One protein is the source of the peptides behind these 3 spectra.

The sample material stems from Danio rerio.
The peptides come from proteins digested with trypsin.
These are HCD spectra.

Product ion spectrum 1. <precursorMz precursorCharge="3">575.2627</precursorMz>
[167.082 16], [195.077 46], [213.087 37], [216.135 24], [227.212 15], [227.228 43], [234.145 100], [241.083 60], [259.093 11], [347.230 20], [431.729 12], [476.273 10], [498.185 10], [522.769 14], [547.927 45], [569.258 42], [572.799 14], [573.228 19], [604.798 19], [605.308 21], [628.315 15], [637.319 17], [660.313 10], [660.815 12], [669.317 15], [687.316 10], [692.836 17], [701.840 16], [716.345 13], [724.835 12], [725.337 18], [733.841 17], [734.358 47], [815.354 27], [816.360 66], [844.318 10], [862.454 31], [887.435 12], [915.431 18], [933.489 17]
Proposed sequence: QEEEM(+15.99)QAKEEELSK 0.99
Marked peaks: 234.15 y2; 241.08 b2-NH3; 734.36 y6; 569.26 precursor-H2O^3+; 862.45 y7; 216.14 y2-H2O; 347.23 y3; 604.80 y10^2+; 725.34 y12-H2O^2+ M+1; 637.32 y11-CH4SO^2+; 733.84 y12^2+; 933.49 y8; 701.84 y12-CH4SO^2+; 669.32 y11^2+; 572.80 y10-CH4SO^2+; 522.77 y9-NH3^2+; 716.35 y6-H2O; 660.82 y11-H2O^2+ M+1; 724.84 y12-H2O^2+; 431.73 y7^2+; 259.09 EE internal; 844.32 b7-H2O; 660.31 y11-H2O^2+; 476.27 y4; 498.19 b4-H2O

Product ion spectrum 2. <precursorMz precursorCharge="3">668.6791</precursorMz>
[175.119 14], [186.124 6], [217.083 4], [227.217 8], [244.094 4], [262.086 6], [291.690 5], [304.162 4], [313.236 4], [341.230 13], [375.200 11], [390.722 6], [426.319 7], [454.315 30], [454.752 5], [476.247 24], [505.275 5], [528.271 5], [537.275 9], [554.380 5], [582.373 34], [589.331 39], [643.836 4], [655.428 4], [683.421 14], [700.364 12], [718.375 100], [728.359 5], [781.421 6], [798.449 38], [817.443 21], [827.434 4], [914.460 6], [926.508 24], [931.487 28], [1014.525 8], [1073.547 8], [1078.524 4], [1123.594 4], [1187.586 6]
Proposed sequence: RALLQTDQM(+15.99)NVELTAER 0.99
Marked peaks: 718.38 y6; 589.33 y5; 798.45 b7; 582.37 b5; 454.32 b4; 931.49 y8; 926.51 b8; 476.25 y4; 817.44 y7; 175.12 y1; 683.42 b6; 341.23 b3; 700.36 y6-H2O; 375.20 y3; 537.28 b9^2+; 1073.55 b9; 1014.53 y9-CH4SO; 426.32 a4; 914.46 y8-NH3; 1187.59 b10; 262.09 M(+15.99)N internal; 781.42 b7-NH3; 390.72 b7-H2O^2+; 528.27 b9-H2O^2+; 554.38 a5; 291.69 b5^2+; 454.75 b8-H2O^2+; 643.84 b11^2+; 1078.52 y9; 244.09 DQ internal; 304.16 y2; 1123.59 b10-CH4SO; 655.43 a6; 217.08 TD internal; 313.24 a3

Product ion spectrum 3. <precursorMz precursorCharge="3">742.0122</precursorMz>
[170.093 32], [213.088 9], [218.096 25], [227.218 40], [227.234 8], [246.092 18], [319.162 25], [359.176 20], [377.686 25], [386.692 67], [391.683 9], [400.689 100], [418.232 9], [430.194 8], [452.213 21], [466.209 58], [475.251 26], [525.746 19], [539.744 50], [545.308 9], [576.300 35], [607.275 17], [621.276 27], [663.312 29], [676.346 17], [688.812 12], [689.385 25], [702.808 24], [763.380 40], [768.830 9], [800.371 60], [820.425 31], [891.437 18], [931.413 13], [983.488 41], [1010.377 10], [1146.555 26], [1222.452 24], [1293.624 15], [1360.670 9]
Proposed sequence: EERTFHMFYYMLTGVGDK 0.99
Marked peaks: 400.69 b6^2+; 800.37 b6; 466.21 b7^2+; 539.74 b8^2+; 983.49 y9; 576.30 y6; 820.43 y8; 663.31 b5; 621.28 b9^2+; 475.25 y5; 1146.56 y10; 319.16 y3; 689.39 y7; 702.81 b10^2+; 1293.62 y11; 931.41 b7; 418.23 y4; 391.68 b6-H2O^2+

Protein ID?
Myosin-9 isoform X1 (myh9b, A0AC58J082).